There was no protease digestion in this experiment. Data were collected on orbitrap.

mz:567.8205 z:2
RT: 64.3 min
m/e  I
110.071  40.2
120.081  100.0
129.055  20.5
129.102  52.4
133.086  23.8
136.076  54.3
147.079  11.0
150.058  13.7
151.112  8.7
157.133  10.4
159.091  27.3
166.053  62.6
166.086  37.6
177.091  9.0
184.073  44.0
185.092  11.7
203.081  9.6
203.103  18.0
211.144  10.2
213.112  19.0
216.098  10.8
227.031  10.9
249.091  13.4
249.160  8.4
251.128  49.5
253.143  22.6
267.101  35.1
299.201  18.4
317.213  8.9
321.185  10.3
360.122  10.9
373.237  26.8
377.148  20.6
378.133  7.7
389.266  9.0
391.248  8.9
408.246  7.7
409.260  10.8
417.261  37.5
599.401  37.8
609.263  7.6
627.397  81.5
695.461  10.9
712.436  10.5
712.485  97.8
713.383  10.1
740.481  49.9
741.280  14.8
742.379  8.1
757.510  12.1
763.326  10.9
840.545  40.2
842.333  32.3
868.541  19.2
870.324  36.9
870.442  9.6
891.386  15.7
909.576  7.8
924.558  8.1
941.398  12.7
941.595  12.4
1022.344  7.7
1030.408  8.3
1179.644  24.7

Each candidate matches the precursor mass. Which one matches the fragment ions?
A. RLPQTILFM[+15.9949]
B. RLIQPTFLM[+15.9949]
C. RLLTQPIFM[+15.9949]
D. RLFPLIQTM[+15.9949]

RLFPLIQTM[+15.9949], option D.

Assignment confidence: 99%
Interpreted peaks: 120.081 [Imm-F] | 166.053 [y1] | 203.103 [y2-CH4SO] | 249.091 [y2-H2O] | 267.101 [y2] | 377.148 [y3-H2O] | 378.133 [y3-NH3] | 389.266 [a3] | 417.261 [b3] | 599.401 [a5] | 627.397 [b5] | 712.485 [a6] | 740.481 [b6] | 840.545 [a7] | 868.541 [b7]